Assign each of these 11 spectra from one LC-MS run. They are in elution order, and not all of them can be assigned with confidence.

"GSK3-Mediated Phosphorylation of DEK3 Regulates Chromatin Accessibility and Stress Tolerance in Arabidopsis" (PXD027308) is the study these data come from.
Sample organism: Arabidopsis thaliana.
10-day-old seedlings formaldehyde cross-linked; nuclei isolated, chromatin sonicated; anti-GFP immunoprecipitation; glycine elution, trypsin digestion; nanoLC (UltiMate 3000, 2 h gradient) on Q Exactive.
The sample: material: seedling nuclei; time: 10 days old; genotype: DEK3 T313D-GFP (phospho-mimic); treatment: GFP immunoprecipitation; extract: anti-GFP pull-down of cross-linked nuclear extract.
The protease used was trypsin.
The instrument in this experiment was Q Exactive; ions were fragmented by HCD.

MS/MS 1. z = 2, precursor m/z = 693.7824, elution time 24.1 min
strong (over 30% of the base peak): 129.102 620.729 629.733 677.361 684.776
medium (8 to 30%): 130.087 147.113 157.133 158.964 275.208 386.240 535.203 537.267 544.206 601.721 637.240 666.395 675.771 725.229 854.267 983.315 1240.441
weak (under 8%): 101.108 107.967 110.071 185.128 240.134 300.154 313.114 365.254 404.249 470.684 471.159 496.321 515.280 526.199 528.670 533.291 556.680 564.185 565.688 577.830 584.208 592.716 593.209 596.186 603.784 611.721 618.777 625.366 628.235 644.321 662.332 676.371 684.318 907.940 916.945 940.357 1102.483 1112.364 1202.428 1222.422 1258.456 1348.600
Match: LADEEEEEEKK plus a calcium ion in place of two protons (+37.947 Da), site not determined (0.90)
Neutral mass: 1385.550 Da
Labelled peaks: 101.108 -> immonium K, 129.102 -> y1-H2O, 130.087 -> y1-NH3, 147.113 -> y1, 157.133 -> a2, 185.128 -> b2, 275.208 -> y2, 300.154 -> b3, 386.240 -> y3-H2O, 404.249 -> y3, 470.684 -> y7-H2O++, 515.280 -> y4-H2O, 533.291 -> y4, 535.203 -> y8-H2O++, 544.206 -> y8++, 592.716 -> y9-H2O++, 593.209 -> y9-NH3++, 596.186 -> b5, 601.721 -> y9++, 611.721 -> b10-H2O++, 620.729 -> b10++, 628.235 -> y10-H2O++, 637.240 -> y10++, 644.321 -> y5-H2O, 662.332 -> y5, 684.776 -> parent-H2O++, 725.229 -> b6, 854.267 -> b7, 940.357 -> y7-H2O, 983.315 -> b8, 1112.364 -> b9, 1202.428 -> y9, 1240.441 -> b10

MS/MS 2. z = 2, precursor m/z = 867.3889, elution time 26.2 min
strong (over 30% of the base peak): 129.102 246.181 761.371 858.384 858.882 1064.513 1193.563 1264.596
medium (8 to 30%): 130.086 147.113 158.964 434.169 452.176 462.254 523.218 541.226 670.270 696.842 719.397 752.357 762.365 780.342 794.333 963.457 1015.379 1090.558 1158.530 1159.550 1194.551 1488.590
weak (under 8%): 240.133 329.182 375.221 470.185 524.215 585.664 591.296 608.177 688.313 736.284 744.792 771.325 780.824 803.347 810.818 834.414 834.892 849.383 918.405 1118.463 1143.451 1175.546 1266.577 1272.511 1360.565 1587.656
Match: D(-18.01)DEKAETEDKESEVK (0.40); DD(-18.01)EKAETEDKESEVK (0.40); DDE(-18.01)KAETEDKESEVK (0.10)
The peaks do not settle the modification site.
Neutral mass: 1732.763 Da
Labelled peaks, assuming the first: 129.102 -> y1-H2O, 130.086 -> y1-NH3, 147.113 -> y1, 246.181 -> y2, 329.182 -> internal EKA, 375.221 -> y3, 452.176 -> b4-H2O, 462.254 -> y4, 470.185 -> b4, 523.218 -> b5-H2O, 541.226 -> b5, 591.296 -> y5, 670.270 -> b6, 696.842 -> y12++, 719.397 -> y6, 736.284 -> b13-NH3++, 744.792 -> b13++, 752.357 -> y13-H2O++, 761.371 -> y13++, 771.325 -> b7, 794.333 -> b14++, 834.414 -> y7, 858.384 -> parent-H2O++, 858.882 -> parent-NH3++, 963.457 -> y8, 1015.379 -> b9, 1064.513 -> y9, 1175.546 -> y10-H2O, 1193.563 -> y10, 1264.596 -> y11, 1272.511 -> b11, 1488.590 -> b13, 1587.656 -> b14

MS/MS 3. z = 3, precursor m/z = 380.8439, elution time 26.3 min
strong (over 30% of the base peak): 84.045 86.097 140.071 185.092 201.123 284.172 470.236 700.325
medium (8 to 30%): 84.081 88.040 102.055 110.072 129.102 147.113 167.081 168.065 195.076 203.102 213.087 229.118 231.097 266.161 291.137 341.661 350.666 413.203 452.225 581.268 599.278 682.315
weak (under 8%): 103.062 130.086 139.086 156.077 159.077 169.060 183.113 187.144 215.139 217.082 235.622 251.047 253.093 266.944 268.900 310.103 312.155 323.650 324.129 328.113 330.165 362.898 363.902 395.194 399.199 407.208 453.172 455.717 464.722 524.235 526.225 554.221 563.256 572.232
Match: ETD(-18.01)ITEADHK (0.60); ET(-18.01)DITEADHK (0.25); E(-18.01)TDITEADHK (0.05)
The peaks do not settle the modification site.
Neutral mass: 1139.510 Da
Labelled peaks, assuming the first: 84.045 -> immonium E-H2O, 84.081 -> immonium K-NH3, 86.097 -> immonium L/I, 88.040 -> immonium D, 102.055 -> a1, 110.072 -> immonium H, 129.102 -> y1-H2O, 130.086 -> y1-NH3, 147.113 -> y1, 187.144 -> internal IT-CO, 203.102 -> a2, 213.087 -> b2-H2O, 215.139 -> internal IT, 231.097 -> b2, 235.622 -> y4++, 253.093 -> internal DH, 266.161 -> y2-H2O, 284.172 -> y2, 291.137 -> y5-H2O++, 310.103 -> b3-H2O, 312.155 -> internal TD(-18.01)I, 324.129 -> internal ADH, 328.113 -> b3, 341.661 -> y6-H2O++, 350.666 -> y6++, 399.199 -> y3, 407.208 -> y7++, 413.203 -> internal TD(-18.01)IT, 452.225 -> y4-H2O, 453.172 -> internal EADH, 455.717 -> y8++, 470.236 -> y4, 524.235 -> b5-H2O, 581.268 -> y5-H2O, 599.278 -> y5, 682.315 -> y6-H2O, 700.325 -> y6

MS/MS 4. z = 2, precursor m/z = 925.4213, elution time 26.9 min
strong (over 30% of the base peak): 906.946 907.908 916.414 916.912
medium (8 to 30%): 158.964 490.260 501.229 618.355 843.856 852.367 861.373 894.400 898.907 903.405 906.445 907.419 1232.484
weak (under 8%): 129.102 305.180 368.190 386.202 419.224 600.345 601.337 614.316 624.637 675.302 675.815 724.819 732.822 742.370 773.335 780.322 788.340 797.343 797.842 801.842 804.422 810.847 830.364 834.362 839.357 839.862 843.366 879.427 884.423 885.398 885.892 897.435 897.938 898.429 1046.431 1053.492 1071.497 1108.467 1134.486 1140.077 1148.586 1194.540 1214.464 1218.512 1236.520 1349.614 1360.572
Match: AGKEDIQHEADKANGTK with a calcium ion in place of two protons (+37.947 Da) (unlocalised) (0.90)
Neutral mass: 1848.828 Da
Labelled peaks: 129.102 -> y1-H2O, 305.180 -> y3, 368.190 -> b4-H2O, 386.202 -> b4, 419.224 -> y4, 490.260 -> y5, 501.229 -> b5, 600.345 -> y6-H2O, 614.316 -> b6, 618.355 -> y6, 675.302 -> y12++, 732.822 -> y13++, 742.370 -> b7, 773.335 -> b14++, 788.340 -> y14-H2O++, 797.343 -> y14++, 797.842 -> y14++ isotope, 801.842 -> b15++, 804.422 -> y8, 843.366 -> b16-H2O++, 843.856 -> b16-NH3++, 852.367 -> b16++, 879.427 -> b8, 916.414 -> parent-H2O++, 916.912 -> parent-NH3++, 1108.467 -> y10, 1214.464 -> b11-H2O, 1218.512 -> y11-H2O, 1232.484 -> b11, 1236.520 -> y11, 1349.614 -> y12, 1360.572 -> b12

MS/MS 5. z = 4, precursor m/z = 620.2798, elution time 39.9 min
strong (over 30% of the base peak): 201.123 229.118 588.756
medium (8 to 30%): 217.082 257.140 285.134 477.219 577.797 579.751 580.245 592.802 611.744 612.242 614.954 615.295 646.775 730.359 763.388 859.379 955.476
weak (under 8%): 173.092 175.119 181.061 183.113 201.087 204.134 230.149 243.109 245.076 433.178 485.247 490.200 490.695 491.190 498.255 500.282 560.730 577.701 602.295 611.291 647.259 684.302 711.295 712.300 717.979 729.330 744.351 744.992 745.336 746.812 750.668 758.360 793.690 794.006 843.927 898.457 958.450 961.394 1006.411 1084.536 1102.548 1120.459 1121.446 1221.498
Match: VEVTKDEGQAEATNM(+15.99)DEDAD(-18.01)GKK (0.75); VEVTKDEGQAEATNM(+15.99)DED(-18.01)ADGKK (0.05); another sequence or form (0.20)
The peaks do not settle the modification site.
Neutral mass: 2477.090 Da
Labelled peaks, assuming the first: 201.123 -> a2, 229.118 -> b2, 500.282 -> y5, 560.730 -> y10++, 646.775 -> y12++, 711.295 -> y13++, 744.351 -> y7, 746.812 -> y14++, 750.668 -> y21+++, 793.690 -> y22+++, 859.379 -> y8, 961.394 -> y18++, 1006.411 -> y9, 1120.459 -> y10, 1221.498 -> y11

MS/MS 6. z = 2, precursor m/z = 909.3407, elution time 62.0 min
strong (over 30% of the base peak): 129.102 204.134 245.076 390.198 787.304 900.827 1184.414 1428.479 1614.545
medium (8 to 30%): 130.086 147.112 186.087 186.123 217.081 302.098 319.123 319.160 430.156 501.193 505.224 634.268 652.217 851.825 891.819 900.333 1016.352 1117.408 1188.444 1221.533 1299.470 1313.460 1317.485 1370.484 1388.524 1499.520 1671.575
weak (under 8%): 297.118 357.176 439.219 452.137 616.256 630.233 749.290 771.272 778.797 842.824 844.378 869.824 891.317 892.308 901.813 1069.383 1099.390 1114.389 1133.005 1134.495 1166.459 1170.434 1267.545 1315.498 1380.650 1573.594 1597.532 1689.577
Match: unknown
Neutral mass: 1816.667 Da

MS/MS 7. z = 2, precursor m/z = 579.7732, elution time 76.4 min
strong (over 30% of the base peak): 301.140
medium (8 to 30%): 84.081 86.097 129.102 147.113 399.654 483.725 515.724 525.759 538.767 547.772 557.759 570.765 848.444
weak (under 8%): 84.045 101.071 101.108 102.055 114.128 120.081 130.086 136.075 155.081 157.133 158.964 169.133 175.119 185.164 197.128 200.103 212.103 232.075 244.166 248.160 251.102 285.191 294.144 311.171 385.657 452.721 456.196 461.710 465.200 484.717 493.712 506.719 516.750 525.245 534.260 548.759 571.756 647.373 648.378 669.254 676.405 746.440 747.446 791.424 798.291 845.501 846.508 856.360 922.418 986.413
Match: M(+15.99)IIQEELTK plus a calcium ion in place of two protons (+37.947 Da), site not determined (0.40); another sequence or form (0.60)
Neutral mass: 1157.532 Da
Labelled peaks: 84.045 -> immonium E-H2O, 84.081 -> immonium K-NH3, 86.097 -> immonium L/I, 101.071 -> immonium Q, 101.108 -> immonium K, 102.055 -> immonium E, 129.102 -> y1-H2O, 130.086 -> y1-NH3, 147.113 -> y1, 197.128 -> b2-CH4SO, 248.160 -> y2, 547.772 -> parent-CH4SO++, 570.765 -> parent-H2O++, 669.254 -> b5, 798.291 -> b6

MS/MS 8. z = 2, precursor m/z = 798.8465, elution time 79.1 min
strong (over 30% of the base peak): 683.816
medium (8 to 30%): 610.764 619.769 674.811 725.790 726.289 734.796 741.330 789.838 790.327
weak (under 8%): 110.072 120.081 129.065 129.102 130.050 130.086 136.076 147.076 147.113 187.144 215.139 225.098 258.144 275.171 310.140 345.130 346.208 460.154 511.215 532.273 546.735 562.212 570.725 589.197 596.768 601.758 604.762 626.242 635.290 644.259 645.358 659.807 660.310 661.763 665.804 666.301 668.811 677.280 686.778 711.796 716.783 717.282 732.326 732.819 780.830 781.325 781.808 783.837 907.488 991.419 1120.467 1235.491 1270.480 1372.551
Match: unassigned
Neutral mass: 1595.678 Da

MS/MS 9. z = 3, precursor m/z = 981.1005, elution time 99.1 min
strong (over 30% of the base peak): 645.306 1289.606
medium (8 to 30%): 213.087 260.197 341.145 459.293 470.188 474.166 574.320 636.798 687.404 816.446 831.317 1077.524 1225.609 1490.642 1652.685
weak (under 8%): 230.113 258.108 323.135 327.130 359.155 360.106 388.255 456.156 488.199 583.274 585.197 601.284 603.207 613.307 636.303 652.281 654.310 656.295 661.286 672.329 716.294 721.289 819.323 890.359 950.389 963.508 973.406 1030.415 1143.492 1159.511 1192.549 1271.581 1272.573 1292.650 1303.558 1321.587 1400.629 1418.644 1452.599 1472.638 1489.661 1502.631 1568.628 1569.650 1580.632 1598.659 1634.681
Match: ETQELAK(+162.05)DEDMAEPDNM(+15.99)EIDAQIK (0.90)
Modified residues: a hexose on K7 and oxidation on M17 | Chemical formula: C119H193N29O53S2 | Calculated mass: 2940.2740 Da | Mass error: +1.9 ppm | Cleavages seen: 15 of 23 | Neutral mass: 2940.280 Da
Labelled peaks: 213.087 -> b2-H2O, 230.113 -> internal TQ, 258.108 -> internal QE, 260.197 -> y2, 327.130 -> internal PDN, 341.145 -> b3-H2O, 359.155 -> b3, 360.106 -> internal DED, 388.255 -> y3, 459.293 -> y4, 470.188 -> b4-H2O, 474.166 -> internal PDNM(+15.99), 488.199 -> b4, 574.320 -> y5, 583.274 -> b5-H2O, 601.284 -> b5, 603.207 -> internal PDNM(+15.99)E, 613.307 -> y11-CH4SO++, 636.303 -> y11-H2O++, 636.798 -> y11-NH3++, 645.306 -> y11++, 652.281 -> b10-H2O++, 654.310 -> b6-H2O, 661.286 -> b10++, 687.404 -> y6, 716.294 -> internal PDNM(+15.99)EI, 816.446 -> y7, 1077.524 -> y9, 1192.549 -> y10, 1225.609 -> y11-CH4SO, 1272.573 -> y11-NH3, 1289.606 -> y11, 1303.558 -> b10-H2O, 1400.629 -> y12-H2O, 1418.644 -> y12, 1452.599 -> b11, 1634.681 -> b13-H2O, 1652.685 -> b13

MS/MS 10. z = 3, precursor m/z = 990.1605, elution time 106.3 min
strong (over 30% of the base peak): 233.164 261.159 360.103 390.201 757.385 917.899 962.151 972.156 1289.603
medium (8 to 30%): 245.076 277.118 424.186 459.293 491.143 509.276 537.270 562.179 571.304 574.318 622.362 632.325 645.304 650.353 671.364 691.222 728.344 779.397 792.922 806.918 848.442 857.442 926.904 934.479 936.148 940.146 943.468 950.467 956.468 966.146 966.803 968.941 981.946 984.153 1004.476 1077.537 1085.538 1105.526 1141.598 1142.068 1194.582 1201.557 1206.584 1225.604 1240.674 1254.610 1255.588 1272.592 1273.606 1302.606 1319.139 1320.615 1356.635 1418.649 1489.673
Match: LFEFLEKPHVTGDVTGDTTVSEK(+162.05)EK (0.60); LFEFLEKPHVTGDVTGDTTVSEKEK(+162.05) (0.20); another sequence or form (0.20)
The peaks do not settle the modification site.
Neutral mass: 2967.460 Da
Labelled peaks, assuming the first: 233.164 -> a2, 261.159 -> b2, 390.201 -> b3, 424.186 -> internal FEF, 509.276 -> a4, 537.270 -> b4, 571.304 -> b9++, 622.362 -> a5, 650.353 -> b5, 671.364 -> b11++, 757.385 -> b13++, 779.397 -> b6, 806.918 -> b14++, 848.442 -> b15-H2O++, 857.442 -> b15++, 943.468 -> b17++, 984.153 -> parent-H2O+++, 1085.538 -> b20-NH3++, 1141.598 -> b9, 1240.674 -> b10, 1255.588 -> y10, 1356.635 -> y11

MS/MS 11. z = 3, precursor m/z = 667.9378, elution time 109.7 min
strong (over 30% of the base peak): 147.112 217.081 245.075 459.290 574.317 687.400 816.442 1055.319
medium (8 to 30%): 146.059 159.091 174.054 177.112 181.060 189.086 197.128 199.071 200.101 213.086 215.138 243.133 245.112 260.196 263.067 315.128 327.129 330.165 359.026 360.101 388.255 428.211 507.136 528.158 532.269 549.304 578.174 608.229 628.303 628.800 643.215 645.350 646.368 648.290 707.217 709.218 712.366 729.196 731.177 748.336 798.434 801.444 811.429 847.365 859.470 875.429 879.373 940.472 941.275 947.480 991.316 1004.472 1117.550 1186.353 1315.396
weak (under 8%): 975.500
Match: DEDM(+15.99)AEPDNMEIDAQIK + a sodium ion in place of a proton (+21.982 Da) (site open) (0.90)
Neutral mass: 2000.792 Da
Labelled peaks: 147.112 -> y1, 200.101 -> internal AQ, 215.138 -> internal EI-CO, 217.081 -> a2, 243.133 -> internal EI, 245.075 -> b2, 260.196 -> y2, 263.067 -> internal DM(+15.99), 315.128 -> internal DAQ, 360.101 -> b3, 388.255 -> y3, 428.211 -> internal IDAQ, 459.290 -> y4, 507.136 -> b4, 574.317 -> y5, 578.174 -> b5, 643.215 -> b6-CH4SO, 648.290 -> y11++, 687.400 -> y6, 707.217 -> b6, 748.336 -> y13++, 798.434 -> y7-H2O, 816.442 -> y7, 847.365 -> y15-CH4SO++, 879.373 -> y15++, 941.275 -> b8, 947.480 -> y8, 991.316 -> b9-CH4SO, 1055.319 -> b9, 1186.353 -> b10, 1315.396 -> b11